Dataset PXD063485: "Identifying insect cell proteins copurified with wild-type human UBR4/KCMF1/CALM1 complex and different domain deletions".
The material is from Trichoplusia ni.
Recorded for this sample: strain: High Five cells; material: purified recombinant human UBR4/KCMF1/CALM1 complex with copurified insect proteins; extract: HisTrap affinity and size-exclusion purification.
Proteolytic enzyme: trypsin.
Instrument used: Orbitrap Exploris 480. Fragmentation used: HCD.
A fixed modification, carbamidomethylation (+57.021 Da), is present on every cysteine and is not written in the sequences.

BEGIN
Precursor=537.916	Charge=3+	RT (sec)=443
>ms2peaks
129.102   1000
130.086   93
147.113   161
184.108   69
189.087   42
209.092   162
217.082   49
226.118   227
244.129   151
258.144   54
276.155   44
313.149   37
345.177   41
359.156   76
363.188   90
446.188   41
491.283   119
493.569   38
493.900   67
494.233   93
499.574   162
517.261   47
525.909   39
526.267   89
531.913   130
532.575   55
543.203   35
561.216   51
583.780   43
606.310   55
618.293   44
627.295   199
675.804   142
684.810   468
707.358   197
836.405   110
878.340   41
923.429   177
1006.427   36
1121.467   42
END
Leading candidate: DKDSDKSETDKSEK
P(correct): 99%
Other contenders: n/a
PTMs: none
Molecular formula: C63H106N18O31
Calculated monoisotopic mass: 1610.7271 Da
Explained intensity: 88%
Bonds covered: 13 of 13
Order taken from the database: none
Fragment ions:
129.102	y1-H2O+
130.086	y1-NH3+
147.113	y1+
189.087	SE-CO internal
217.082	SE internal
226.118	b2-H2O+
244.129	b2+
258.144	y2-H2O+
276.155	y2+
345.177	y3-H2O+
359.156	b3+
363.188	y3+
446.188	b4+
491.283	y4+
499.574	y13+++
517.261	y9-H2O++
526.267	y9++
531.913	precursor-H2O+++
543.203	b5-H2O+
561.216	b5+
583.780	y10++
606.310	y5+
618.293	y11-H2O++
627.295	y11++
675.804	y12-H2O++
684.810	y12++
707.358	y6+
836.405	y7+
923.429	y8+
1006.427	b9+
1121.467	b10+